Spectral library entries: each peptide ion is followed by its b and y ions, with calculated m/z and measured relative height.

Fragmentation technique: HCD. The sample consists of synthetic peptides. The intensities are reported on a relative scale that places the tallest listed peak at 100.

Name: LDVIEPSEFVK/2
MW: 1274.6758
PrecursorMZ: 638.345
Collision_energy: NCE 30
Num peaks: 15
147.113 17 y1+
229.118 52 b2+
246.181 4 y2+
328.187 54 b3+
353.692 4 y6++
393.250 8 y3+
441.271 6 b4+
522.292 4 y4+
570.313 4 b5+
609.324 5 y5+
706.377 100 y6+
835.420 62 y7+
948.504 50 y8+
1047.572 18 y9+
1162.599 11 y10+

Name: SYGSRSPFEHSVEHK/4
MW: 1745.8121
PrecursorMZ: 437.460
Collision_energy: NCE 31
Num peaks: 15
147.113 44 y1+
251.103 15 b2+
284.172 28 y2+
368.690 23 y6++
413.214 9 y3+
499.580 100 y13+++
512.283 11 y4+
534.243 4 b14+++
553.934 13 y14+++
555.272 7 y9++
574.760 12 b10++
598.788 11 y10++
599.315 51 y5+
736.374 15 y6+
865.416 3 y7+

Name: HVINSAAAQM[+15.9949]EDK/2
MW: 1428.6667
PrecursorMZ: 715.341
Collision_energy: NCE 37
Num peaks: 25
147.113 8 y1+
237.135 100 b2+
262.140 14 y2+
311.669 1 b6++
347.188 3 b7++
350.219 12 b3+
382.706 2 b8++
391.182 5 y3+
464.262 4 b4+
538.218 12 y4+
551.294 3 b5+
622.331 5 b6+
666.276 6 y5+
693.368 9 b7+
737.313 10 y6+
764.405 5 b8+
808.351 6 y7+
879.388 4 y8+
892.464 3 b9+
966.420 6 y9+
1039.499 1 b10+
1080.463 8 y10+
1168.542 1 b11+
1193.547 12 y11+
1292.615 2 y12+

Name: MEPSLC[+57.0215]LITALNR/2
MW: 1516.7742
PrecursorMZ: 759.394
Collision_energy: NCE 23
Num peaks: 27
175.119 1 y1+
261.090 6 b2+
289.162 1 y2+
358.143 1 b3+
402.246 1 y3+
445.175 1 b4+
473.283 2 y4+
537.310 1 y9++
558.259 2 b5+
574.331 6 y5+
580.826 1 y10++
629.353 100 y11++
687.415 3 y6+
693.874 2 y12++
718.290 1 b6+
800.499 3 y7+
831.374 1 b7+
944.458 2 b8+
960.530 6 y8+
1045.506 1 b9+
1073.614 2 y9+
1116.543 1 b10+
1160.646 1 y10+
1229.627 1 b11+
1257.698 8 y11+
1343.670 1 b12+
1386.741 1 y12+

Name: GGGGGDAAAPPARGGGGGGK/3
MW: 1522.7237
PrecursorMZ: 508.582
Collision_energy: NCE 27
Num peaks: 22
115.050 5 b2+
172.072 6 b3+
229.093 7 b4+
286.115 6 b5+
401.142 7 b6+
407.220 4 y10++
455.746 100 y11++
472.179 6 b7+
489.242 1 y7+
491.265 66 y12++
526.783 66 y13++
543.216 5 b8+
562.302 53 y14++
614.253 4 b9+
619.815 24 y15++
648.326 23 y16++
676.837 13 y17++
705.348 12 y18++
813.433 5 y10+
910.485 11 y11+
981.522 2 y12+
1052.560 1 y13+

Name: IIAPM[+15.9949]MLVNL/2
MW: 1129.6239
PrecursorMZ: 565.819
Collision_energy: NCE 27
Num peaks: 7
132.102 100 y1+
227.175 26 b2+
246.145 60 y2+
673.341 42 b6+
786.425 40 b7+
833.426 16 y7+
885.494 41 b8+

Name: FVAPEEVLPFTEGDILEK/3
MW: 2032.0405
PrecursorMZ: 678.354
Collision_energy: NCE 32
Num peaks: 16
147.113 15 y1+
247.144 100 b2+
276.155 9 y2+
318.181 23 b3+
389.239 6 y3+
502.324 12 y4+
574.795 6 y10++
673.319 16 b6+
674.372 13 y6+
772.388 13 b7+
803.415 7 y7+
858.441 9 y15++
885.472 5 b8+
904.462 9 y8+
1051.531 5 y9+
1148.583 24 y10+

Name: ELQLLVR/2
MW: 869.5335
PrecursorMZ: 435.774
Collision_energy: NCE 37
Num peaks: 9
175.119 79 y1+
243.134 5 b2+
274.187 56 y2+
371.193 3 b3+
371.253 1 y6++
387.271 91 y3+
500.355 100 y4+
628.414 74 y5+
741.498 4 y6+

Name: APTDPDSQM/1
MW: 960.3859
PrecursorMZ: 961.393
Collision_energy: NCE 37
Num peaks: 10
150.058 10 y1+
169.097 86 b2+
270.145 34 b3+
278.117 29 y2+
365.149 33 y3+
385.172 100 b4+
480.176 9 y4+
577.229 73 y5+
597.251 14 b6+
684.284 7 b7+